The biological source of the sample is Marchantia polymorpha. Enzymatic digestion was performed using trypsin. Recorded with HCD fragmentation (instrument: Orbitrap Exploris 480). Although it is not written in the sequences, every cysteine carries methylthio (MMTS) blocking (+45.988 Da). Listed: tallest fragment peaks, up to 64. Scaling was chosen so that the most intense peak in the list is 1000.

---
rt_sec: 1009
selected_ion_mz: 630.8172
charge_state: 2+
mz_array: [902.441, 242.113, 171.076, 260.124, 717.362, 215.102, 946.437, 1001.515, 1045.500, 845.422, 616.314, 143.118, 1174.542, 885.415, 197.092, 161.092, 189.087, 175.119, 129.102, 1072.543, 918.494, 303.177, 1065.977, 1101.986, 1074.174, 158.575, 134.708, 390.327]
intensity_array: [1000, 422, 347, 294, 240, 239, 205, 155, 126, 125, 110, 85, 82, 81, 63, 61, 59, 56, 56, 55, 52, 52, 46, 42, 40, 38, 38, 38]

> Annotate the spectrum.
161.092,a2+
171.076,b2-H2O+
175.119,y1+
189.087,b2+
242.113,b3-H2O+
260.124,b3+
303.177,y2+
616.314,y5+
717.362,y6+
845.422,y7+
885.415,y8-NH3+
902.441,y8+
1001.515,y9+
1072.543,y10+

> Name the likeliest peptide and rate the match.
TSAVGQTNAQQR - 99%

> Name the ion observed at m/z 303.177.
m/z 303.177 is identified as y2+, representing the last 2 residues (QR), charge 1+.

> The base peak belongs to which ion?
At m/z 902.441 the ion is y8+, which denotes the last 8 residues (GQTNAQQR), charge 1+.

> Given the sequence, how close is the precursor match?
Calculated m/z 630.8182 implies an error of -1.6 ppm.

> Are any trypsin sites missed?
No.